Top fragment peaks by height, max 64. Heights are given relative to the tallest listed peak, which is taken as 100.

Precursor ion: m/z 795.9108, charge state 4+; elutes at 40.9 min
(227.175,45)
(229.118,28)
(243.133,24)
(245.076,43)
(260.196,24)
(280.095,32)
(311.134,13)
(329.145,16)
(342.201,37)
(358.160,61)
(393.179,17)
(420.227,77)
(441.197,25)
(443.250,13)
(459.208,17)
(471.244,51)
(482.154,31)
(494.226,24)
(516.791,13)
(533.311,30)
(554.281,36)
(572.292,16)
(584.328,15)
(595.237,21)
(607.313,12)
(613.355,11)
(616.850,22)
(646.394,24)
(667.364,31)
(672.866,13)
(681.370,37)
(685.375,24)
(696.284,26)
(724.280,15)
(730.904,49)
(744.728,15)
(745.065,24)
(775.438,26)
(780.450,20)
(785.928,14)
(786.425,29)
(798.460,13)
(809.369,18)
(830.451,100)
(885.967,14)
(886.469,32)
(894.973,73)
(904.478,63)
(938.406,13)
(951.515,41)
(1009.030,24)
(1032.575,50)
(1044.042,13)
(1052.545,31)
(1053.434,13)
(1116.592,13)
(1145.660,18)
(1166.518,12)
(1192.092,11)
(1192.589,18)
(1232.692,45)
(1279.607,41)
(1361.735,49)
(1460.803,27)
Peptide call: ILDELTLC[Trioxidation]KSDLEAQVESLKEELLC[Carbamidomethyl]LK
Confidence in the match: tentative, 45%
Competing matches: ILDELTLC[Trioxidation]KSDLEAQVESLKEELIC[Carbamidomethyl]LK [tentative, 45%]
These differ only by I and L, which have the same mass.
Precursor neutral mass: 3179.614 Da
Peak identities (best match): 260.196 -> y2 | 420.227 -> y3 | 533.311 -> y4 | 646.394 -> y5 | 775.438 -> y6 | 904.478 -> y7 | 1032.575 -> y8 | 516.791 -> y8^2 | 1145.660 -> y9 | 1232.692 -> y10 | 616.850 -> y10^2 | 1361.735 -> y11 | 681.370 -> y11^2 | 1460.803 -> y12 | 730.904 -> y12^2 | 830.451 -> y14^2 | 894.973 -> y15^2 | 951.515 -> y16^2 | 1009.030 -> y17^2 | 1052.545 -> y18^2 | 1116.592 -> y19^2 | 744.728 -> y19^3 | 1192.092 -> y20^2 | 227.175 -> b2 | 342.201 -> b3 | 471.244 -> b4 | 584.328 -> b5 | 685.375 -> b6 | 798.460 -> b7 | 1279.607 -> b11 | 886.469 -> y7-H2O | 785.928 -> y13-H2O^2 | 786.425 -> y13-NH3^2 | 885.967 -> y15-H2O^2 | 667.364 -> b6-H2O | 780.450 -> b7-H2O | 443.250 -> a4 | 229.118 -> int(LD) | 243.133 -> int(EL) | 245.076 -> int(DE) | 280.095 -> int(C[Trioxidation]K) | 311.134 -> int(EAQ-H2O) | 329.145 -> int(EAQ) | 358.160 -> int(LDE) | 393.179 -> int(LC[Trioxidation]K) | 459.208 -> int(DELT) | 482.154 -> int(C[Trioxidation]KSD) | 494.226 -> int(TLC[Trioxidation]K) | 745.065 -> y19^3 M+1 | 1192.589 -> y20^2 M+1

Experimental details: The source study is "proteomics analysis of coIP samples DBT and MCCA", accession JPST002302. Sample species: Mus musculus. Experimental condition: treatment: anti-MCCA antibody pull-down. Proteins were subjected to digestion with trypsin. Fragmentation was carried out by HCD, with Q Exactive as the instrument.